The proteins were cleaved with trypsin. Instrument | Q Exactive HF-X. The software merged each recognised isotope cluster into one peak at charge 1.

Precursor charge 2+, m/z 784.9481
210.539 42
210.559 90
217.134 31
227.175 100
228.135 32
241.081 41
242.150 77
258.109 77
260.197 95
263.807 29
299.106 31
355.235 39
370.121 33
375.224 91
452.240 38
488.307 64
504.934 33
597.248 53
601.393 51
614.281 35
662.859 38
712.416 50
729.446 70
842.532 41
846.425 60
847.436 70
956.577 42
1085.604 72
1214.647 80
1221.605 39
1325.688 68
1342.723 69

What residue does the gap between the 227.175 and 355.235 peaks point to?
Here the gap is 128.060, a match for glutamine (Q) with its residue mass of 128.059.

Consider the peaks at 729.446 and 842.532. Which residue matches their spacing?
A gap of 113.086 fits leucine or isoleucine (L/I), residue mass 113.084.

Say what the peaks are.
260.197	y2
375.224	y3
488.307	y4
601.393	y5
729.446	y6
842.532	y7
956.577	y8
1085.604	y9
1214.647	y10
1342.723	y11
227.175	b2
355.235	b3
712.416	y6-NH3
1325.688	y11-NH3
662.859	y11-H2O 2+
228.135	internal NI
242.150	internal IQ
258.109	internal QE

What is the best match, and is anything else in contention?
{"LIQEENIQIIDLK": "99%"}

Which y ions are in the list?
y2, y3, y4, y5, y6, y7, y8, y9, y10 and y11.

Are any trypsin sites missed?
It has none.

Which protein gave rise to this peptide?
Glutamine synthetase (glnA, P28605, Picosynechococcus sp.), residues 11 to 23.